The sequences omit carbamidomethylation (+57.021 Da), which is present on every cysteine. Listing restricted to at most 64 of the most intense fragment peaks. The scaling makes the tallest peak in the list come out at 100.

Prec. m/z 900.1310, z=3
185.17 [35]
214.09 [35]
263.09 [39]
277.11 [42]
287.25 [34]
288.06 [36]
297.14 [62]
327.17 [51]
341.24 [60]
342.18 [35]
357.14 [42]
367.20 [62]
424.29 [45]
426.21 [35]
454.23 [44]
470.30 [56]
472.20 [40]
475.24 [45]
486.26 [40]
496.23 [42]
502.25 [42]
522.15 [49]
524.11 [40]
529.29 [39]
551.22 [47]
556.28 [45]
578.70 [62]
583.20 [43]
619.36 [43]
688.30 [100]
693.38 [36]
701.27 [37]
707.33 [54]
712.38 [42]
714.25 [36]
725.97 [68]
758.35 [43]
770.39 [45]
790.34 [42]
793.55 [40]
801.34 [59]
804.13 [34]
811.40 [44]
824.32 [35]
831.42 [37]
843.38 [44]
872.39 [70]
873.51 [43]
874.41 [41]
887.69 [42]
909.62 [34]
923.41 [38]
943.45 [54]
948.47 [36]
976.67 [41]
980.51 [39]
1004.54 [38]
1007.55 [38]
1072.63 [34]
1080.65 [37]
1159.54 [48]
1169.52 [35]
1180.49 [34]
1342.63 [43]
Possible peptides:
  QWQASEIELAEALASQAAIAVQQSR - highly likely
Modified residues: none | Formula: C116H188N34O40 | Monoisotopic mass: 2697.3722 Da | Matched intensity: 18% | Cleavages seen: 7 of 24 | Observed mass: 2697.371 Da | Order taken from the database: Q1-I7, E8-E11, L13-Q16, A20-R25
Peak identities: 688.30 y6, 801.34 y7, 872.39 y8, 943.45 y9, 1342.63 y13, 707.33 y14^2, 843.38 b7, 583.20 b5-H2O, 873.51 y8 iso1

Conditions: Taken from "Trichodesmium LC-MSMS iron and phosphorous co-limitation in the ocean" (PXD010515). Derived from Trichodesmium erythraeum IMS101. Recorded for this sample: strain: IMS101. Enzyme: trypsin. Acquisition was done on Orbitrap Fusion. Fragment masses are of low resolution, good to about 0.5 m/z.